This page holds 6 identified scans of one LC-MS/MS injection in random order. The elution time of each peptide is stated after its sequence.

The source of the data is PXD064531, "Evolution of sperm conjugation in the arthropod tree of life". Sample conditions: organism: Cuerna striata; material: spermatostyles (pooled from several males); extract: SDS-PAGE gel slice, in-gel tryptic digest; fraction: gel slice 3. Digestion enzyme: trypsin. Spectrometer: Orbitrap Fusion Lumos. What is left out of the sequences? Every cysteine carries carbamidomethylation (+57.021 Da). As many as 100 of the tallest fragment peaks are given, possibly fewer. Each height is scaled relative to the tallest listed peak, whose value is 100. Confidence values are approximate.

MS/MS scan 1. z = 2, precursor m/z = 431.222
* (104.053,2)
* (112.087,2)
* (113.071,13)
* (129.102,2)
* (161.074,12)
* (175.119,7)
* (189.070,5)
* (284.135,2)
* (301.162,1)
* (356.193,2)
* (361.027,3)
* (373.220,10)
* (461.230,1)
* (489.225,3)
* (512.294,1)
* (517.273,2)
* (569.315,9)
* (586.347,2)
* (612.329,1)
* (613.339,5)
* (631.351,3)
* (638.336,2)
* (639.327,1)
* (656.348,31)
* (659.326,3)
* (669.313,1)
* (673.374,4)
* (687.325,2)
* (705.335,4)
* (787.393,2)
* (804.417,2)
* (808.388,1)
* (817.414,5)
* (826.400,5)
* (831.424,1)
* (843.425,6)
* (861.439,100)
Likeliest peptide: GMSGRPTR
Confidence: 0.99
Identified fragments:
- 175.119: y1
- 373.220: y3
- 586.347: y5
- 673.374: y6
- 804.417: y7
- 189.070: b2
- 489.225: b5
- 687.325: b7
- 356.193: y3-NH3
- 512.294: y4-NH3
- 569.315: y5-NH3
- 656.348: y6-NH3
- 787.393: y7-NH3
- 669.313: b7-H2O
- 161.074: a2
- 461.230: a5
- 659.326: a7
- 861.439: prec
- 301.162: int. SGR
- 104.053: immonium M
- 112.087: immonium R-NH3
tR = 19.3 min

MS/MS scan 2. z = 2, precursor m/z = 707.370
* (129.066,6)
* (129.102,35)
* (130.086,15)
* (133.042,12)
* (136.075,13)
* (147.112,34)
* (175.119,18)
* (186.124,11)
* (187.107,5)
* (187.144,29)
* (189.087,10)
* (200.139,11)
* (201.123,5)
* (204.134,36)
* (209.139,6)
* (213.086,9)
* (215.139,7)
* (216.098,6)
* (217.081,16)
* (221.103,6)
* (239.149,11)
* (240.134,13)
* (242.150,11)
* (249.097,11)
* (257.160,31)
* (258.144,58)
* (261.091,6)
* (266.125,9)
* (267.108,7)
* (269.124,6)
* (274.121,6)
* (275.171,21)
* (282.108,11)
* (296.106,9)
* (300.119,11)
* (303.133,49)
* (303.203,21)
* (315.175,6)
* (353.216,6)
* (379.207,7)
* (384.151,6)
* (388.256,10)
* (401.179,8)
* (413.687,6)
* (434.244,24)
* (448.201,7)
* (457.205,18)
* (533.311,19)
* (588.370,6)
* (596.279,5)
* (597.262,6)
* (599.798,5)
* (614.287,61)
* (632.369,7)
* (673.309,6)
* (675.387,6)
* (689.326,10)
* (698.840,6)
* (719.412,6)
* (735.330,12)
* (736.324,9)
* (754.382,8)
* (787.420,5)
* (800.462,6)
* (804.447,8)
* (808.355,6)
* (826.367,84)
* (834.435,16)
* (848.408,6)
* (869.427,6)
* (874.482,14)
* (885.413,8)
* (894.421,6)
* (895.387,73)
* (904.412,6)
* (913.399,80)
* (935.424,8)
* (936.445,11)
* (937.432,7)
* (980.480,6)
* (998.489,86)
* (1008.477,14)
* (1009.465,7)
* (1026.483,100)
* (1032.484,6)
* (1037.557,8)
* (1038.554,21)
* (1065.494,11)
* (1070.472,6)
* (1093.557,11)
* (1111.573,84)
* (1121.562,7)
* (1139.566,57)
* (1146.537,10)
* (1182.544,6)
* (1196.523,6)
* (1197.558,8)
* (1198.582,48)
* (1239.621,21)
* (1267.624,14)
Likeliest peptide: ERDVNPDSLIQK
Confidence: 0.99
Identified fragments:
- 147.112: y1
- 275.171: y2
- 388.256: y3
- 588.370: y5
- 401.179: b3
- 614.287: b5
- 826.367: b7
- 413.687: b7²⁺
- 913.399: b8
- 457.205: b8²⁺
- 1026.483: b9
- 1139.566: b10
- 1267.624: b11
- 129.102: y1-H2O
- 130.086: y1-NH3
- 257.160: y2-H2O
- 258.144: y2-NH3
- 269.124: b2-NH3
- 384.151: b3-NH3
- 596.279: b5-H2O
- 597.262: b5-NH3
- 808.355: b7-H2O
- 895.387: b8-H2O
- 448.201: b8-H2O²⁺
- 1008.477: b9-H2O
- 1009.465: b9-NH3
- 1121.562: b10-H2O
- 998.489: a9
- 1111.573: a10
- 201.123: int. SL
- 213.086: int. PD
- 242.150: int. IQ
- 282.108: int. PDS-H2O
- 300.119: int. PDS
tR = 51.0 min

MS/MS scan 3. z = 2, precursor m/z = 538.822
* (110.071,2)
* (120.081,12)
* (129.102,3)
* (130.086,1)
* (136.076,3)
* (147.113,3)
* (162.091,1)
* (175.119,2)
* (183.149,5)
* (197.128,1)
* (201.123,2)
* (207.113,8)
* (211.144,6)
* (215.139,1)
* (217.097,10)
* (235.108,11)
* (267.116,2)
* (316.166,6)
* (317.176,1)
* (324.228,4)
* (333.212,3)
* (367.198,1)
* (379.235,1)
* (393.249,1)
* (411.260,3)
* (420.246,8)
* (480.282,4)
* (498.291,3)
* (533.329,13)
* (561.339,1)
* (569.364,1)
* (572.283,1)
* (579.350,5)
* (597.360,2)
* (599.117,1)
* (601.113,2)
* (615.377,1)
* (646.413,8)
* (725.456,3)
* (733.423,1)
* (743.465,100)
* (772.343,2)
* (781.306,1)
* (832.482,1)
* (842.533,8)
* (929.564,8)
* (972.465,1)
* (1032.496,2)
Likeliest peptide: FSVPLLSSVK
Confidence: 0.99
Identified fragments:
- 147.113: y1
- 333.212: y3
- 420.246: y4
- 533.329: y5
- 646.413: y6
- 743.465: y7
- 842.533: y8
- 929.564: y9
- 235.108: b2
- 129.102: y1-H2O
- 130.086: y1-NH3
- 725.456: y7-H2O
- 217.097: b2-H2O
- 316.166: b3-H2O
- 207.113: a2
- 183.149: int. PL-CO
- 197.128: int. VP
- 201.123: int. LS
- 211.144: int. PL
- 324.228: int. PLL
- 411.260: int. PLLS
- 498.291: int. PLLSS
- 597.360: int. PLLSSV
- 120.081: immonium F
tR = 87.4 min

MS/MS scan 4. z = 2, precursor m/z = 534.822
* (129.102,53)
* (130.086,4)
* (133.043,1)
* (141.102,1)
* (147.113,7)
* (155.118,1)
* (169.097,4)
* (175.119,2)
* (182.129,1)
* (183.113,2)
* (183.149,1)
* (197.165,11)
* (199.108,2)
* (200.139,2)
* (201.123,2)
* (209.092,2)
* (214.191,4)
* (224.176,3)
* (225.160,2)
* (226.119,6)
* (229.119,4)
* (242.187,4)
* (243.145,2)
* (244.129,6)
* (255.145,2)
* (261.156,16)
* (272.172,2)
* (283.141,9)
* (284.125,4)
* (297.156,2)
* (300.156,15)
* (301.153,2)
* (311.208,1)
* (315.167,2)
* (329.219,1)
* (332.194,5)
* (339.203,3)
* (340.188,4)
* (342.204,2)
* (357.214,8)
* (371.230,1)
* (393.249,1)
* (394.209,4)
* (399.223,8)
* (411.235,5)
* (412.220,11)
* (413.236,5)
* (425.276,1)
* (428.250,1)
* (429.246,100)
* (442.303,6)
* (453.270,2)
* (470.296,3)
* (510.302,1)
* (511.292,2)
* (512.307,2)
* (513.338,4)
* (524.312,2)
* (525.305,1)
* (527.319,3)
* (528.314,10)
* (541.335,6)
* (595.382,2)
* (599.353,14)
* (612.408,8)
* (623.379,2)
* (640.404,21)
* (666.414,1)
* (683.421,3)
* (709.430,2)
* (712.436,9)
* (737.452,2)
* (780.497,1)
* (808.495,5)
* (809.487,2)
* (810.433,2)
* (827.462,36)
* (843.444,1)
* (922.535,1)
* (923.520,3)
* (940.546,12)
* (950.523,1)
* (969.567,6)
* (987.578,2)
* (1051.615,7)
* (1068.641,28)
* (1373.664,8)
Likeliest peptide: KIDIAVPANK
Confidence: 0.90
Identified fragments:
- 147.113: y1
- 261.156: y2
- 332.194: y3
- 429.246: y4
- 528.314: y5
- 599.353: y6
- 712.436: y7
- 827.462: y8
- 940.546: y9
- 242.187: b2
- 357.214: b3
- 470.296: b4
- 541.335: b5
- 640.404: b6
- 737.452: b7
- 808.495: b8
- 922.535: b9
- 129.102: y1-H2O
- 130.086: y1-NH3
- 243.145: y2-H2O
- 244.129: y2-NH3
- 315.167: y3-NH3
- 411.235: y4-H2O
- 412.220: y4-NH3
- 511.292: y5-NH3
- 810.433: y8-NH3
- 923.520: y9-NH3
- 224.176: b2-H2O
- 225.160: b2-NH3
- 339.203: b3-H2O
- 340.188: b3-NH3
- 453.270: b4-NH3
- 524.312: b5-NH3
- 623.379: b6-NH3
- 214.191: a2
- 329.219: a3
- 442.303: a4
- 513.338: a5
- 612.408: a6
- 780.497: a8
- 1068.641: prec
- 141.102: int. PA-CO
- 169.097: int. PA
- 201.123: int. ID-CO
- 229.119: int. ID
- 283.141: int. PAN
- 300.156: int. DIA
- 342.204: int. IDI
- 399.223: int. DIAV
tR = 46.1 min

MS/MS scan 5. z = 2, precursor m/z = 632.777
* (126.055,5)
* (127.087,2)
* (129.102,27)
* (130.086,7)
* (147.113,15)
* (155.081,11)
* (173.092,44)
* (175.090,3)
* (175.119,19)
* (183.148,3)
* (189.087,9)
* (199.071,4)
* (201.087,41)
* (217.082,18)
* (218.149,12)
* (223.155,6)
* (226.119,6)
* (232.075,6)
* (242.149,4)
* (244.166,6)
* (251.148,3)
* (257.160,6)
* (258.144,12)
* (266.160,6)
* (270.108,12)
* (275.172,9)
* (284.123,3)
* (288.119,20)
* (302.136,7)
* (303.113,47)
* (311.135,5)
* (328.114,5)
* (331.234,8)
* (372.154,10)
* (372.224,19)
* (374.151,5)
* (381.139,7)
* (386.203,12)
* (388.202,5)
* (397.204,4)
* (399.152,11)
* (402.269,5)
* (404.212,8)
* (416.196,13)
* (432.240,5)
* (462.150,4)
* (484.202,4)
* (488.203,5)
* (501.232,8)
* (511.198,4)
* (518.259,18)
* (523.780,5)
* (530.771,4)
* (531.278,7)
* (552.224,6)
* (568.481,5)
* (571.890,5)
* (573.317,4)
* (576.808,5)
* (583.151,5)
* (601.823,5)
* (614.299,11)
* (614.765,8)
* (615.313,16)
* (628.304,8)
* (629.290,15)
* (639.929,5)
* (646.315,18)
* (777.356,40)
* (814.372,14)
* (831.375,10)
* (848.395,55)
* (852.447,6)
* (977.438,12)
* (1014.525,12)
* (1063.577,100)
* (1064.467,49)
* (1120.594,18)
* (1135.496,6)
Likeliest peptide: AESEAMQNEQK
Confidence: 0.99
Identified fragments:
- 147.113: y1
- 275.172: y2
- 404.212: y3
- 518.259: y4
- 646.315: y5
- 777.356: y6
- 848.395: y7
- 977.438: y8
- 1064.467: y9
- 201.087: b2
- 288.119: b3
- 488.203: b5
- 129.102: y1-H2O
- 130.086: y1-NH3
- 257.160: y2-H2O
- 258.144: y2-NH3
- 386.203: y3-H2O
- 501.232: y4-NH3
- 628.304: y5-H2O
- 629.290: y5-NH3
- 831.375: y7-NH3
- 270.108: b3-H2O
- 399.152: b4-H2O
- 173.092: a2
- 189.087: int. ES-CO
- 199.071: int. ES-H2O
- 217.082: int. ES
- 372.154: int. QNE
- 374.151: int. MQN
tR = 23.0 min

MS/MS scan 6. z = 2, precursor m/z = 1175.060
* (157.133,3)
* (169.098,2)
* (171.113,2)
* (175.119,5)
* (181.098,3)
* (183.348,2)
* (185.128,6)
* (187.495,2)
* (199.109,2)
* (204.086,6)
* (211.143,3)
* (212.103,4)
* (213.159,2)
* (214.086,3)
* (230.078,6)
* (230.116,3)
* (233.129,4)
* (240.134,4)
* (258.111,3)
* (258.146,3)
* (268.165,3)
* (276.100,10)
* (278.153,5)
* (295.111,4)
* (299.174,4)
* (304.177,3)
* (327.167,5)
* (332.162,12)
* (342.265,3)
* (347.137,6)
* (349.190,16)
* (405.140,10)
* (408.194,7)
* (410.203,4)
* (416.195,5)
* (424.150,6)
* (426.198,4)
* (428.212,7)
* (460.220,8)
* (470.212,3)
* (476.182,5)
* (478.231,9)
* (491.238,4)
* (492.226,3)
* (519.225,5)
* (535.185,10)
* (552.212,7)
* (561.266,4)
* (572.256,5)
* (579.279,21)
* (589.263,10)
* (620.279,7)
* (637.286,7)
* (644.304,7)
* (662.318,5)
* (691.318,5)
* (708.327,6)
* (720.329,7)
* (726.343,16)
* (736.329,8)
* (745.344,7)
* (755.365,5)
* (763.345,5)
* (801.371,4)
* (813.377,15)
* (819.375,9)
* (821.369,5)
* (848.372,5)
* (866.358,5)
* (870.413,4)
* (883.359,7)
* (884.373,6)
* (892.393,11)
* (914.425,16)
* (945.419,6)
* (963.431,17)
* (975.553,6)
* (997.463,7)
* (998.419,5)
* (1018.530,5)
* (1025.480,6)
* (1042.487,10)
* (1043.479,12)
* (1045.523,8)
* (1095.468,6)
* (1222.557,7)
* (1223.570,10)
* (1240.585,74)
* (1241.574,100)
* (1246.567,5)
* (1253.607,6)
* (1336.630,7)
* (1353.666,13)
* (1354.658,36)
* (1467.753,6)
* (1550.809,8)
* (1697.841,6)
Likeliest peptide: LAM[Oxidation]QEFM[Oxidation]ILPTGATSFTEAMK
Confidence: 0.99
Identified fragments:
- 278.153: y2
- 349.190: y3
- 478.231: y4
- 579.279: y5
- 726.343: y6
- 813.377: y7
- 914.425: y8
- 1042.487: y10
- 1240.585: y12
- 1353.666: y13
- 185.128: b2
- 332.162: b3
- 460.220: b4
- 589.263: b5
- 736.329: b6
- 883.359: b7
- 561.266: y5-H2O
- 1336.630: y13-NH3
- 268.165: b3-CH4SO
- 157.133: a2
- 327.167: int. PTGA
- 347.137: int. AM[Oxidation]Q
- 405.140: int. M[Oxidation]QE
- 408.194: int. FM[Oxidation]I
- 424.150: int. EFM[Oxidation]
- 428.212: int. PTGAT
- 476.182: int. AM[Oxidation]QE
- 552.212: int. M[Oxidation]QEF
tR = 98.8 min